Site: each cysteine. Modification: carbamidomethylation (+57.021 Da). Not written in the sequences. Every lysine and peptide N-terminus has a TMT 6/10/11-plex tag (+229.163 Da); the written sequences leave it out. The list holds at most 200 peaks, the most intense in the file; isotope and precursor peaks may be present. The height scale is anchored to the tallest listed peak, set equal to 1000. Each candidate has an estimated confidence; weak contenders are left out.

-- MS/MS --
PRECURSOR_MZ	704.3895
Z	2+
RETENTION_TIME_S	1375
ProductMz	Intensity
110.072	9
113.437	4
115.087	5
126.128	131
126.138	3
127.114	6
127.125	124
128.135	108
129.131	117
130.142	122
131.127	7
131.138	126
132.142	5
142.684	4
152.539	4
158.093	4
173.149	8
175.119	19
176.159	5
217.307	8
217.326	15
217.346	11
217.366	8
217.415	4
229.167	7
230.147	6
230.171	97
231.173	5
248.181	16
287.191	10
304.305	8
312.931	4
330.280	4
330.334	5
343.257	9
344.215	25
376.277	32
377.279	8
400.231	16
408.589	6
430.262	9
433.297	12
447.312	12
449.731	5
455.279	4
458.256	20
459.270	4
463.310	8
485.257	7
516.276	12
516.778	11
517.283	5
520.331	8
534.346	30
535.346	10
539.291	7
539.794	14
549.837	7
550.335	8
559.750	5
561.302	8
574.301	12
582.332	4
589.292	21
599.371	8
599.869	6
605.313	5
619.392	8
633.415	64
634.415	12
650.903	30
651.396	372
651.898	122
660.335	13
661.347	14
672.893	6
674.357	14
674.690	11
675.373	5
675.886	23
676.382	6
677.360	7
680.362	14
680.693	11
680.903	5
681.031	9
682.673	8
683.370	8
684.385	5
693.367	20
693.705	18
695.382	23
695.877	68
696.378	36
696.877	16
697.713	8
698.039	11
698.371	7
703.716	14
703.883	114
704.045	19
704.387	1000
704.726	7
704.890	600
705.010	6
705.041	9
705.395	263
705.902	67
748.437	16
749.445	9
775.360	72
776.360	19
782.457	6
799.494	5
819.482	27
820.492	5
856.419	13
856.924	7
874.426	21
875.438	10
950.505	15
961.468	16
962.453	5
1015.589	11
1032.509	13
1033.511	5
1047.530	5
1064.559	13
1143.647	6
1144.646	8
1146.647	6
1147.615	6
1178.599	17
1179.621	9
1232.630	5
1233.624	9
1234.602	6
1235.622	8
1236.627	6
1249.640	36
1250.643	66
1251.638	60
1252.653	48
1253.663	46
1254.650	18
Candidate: NNMADVSAK - secure, 99%
Modified residues: only the fixed ones
Calculated mass: 1406.7593 Da
Explained intensity: 67%
Stretches of unproven order: none
Fragment annotation: 704.387 p++, 704.890 p++ iso1, 705.395 p++ iso2, 126.128 reporter ion, 131.138 reporter ion, 127.125 reporter ion, 130.142 reporter ion, 129.131 reporter ion, 128.135 reporter ion, 230.171 tag ion, 775.360 b5, 695.877 p-NH3++, 705.902 p++ iso3, 633.415 y4, 696.378 p-NH3++ iso1, 376.277 y1, 534.346 y3, 819.482 y6, 344.215 b1, 695.382 p-H2O++, 874.426 b6, 589.292 b3, 458.256 b2, 776.360 b5 iso1, 696.877 p-NH3++ iso2, 961.468 b7, 748.437 y5, 950.505 y7, 1032.509 b8, 856.419 b6-H2O, 660.335 b4, 1064.559 y8, 447.312 y2, 634.415 y4 iso1, 535.346 y3 iso1, 875.438 b6 iso1, 749.445 y5 iso1, 430.262 a2, 377.279 y1 iso1, 561.302 a3, 820.492 y6 iso1, 132.142 reporter ion iso1, 1047.530 y8-NH3, 1033.511 b8 iso1, 231.173 tag ion iso1

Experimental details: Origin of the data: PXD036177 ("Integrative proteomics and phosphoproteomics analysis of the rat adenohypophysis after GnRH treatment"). Derived from Rattus norvegicus. Sample conditions: material: adenohypophysis; multiplexed conditions: negative control and GnRH (gonadorelin) treated. Cleaved with trypsin. Precursors were fragmented using HCD; instrument: Q Exactive HF.